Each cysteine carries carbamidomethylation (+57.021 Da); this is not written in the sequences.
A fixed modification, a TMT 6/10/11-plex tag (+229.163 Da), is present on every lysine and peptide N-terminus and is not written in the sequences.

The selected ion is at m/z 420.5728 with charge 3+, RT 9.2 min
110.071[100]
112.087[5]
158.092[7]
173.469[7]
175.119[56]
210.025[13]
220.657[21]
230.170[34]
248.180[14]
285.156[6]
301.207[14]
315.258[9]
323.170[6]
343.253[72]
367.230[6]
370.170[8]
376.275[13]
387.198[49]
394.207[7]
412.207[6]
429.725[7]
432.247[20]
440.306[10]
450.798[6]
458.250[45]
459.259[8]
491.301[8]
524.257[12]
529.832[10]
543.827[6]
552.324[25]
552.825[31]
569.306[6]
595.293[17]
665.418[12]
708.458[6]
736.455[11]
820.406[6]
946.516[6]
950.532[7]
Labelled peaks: y(1) 175.119 | y(3) 387.198 | y(4) 524.257 | y(5) 595.293 | y(7) 820.406 | b(1) 343.253 | b(2) 440.306 | b(4) 665.418 | b(5) 736.455 | y(1)-NH3 158.092 | y(3)-NH3 370.170 | a(1) 315.258 | a(5) 708.458 | internal-PPQ 323.170 | internal-PPQA 394.207 | H immonium 110.071 | R-NH3 immonium 112.087 | cleaved tag 230.170
Peptide call: LPPQAHPDR
Chance of being right: 0.99
Mods: only the fixed ones; Molecular formula: C53[13C]4H91N16[15N]O15; Calculated mass: 1258.6985 Da; Error: -1.5 ppm; Intensity explained: 60%; Protein: Transcriptional regulatory protein RXT2 N-terminal domain-containing protein (CTHT_0040860, G0SA35); Location: 389-397; Species: Chaetomium thermophilum

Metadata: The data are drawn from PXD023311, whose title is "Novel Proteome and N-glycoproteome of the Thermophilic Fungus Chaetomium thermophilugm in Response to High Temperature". The sample comes from Thermochaetoides thermophila. The sample: strain: CGMCC 3.17990; material: mycelium; medium: CCM medium; time: 3 days growth; temperature: 30, 50 and 55 °C mixed in one TMT set; fraction: 3. Proteolysis was carried out with trypsin. Precursors were fragmented using HCD; instrument: Q Exactive Plus.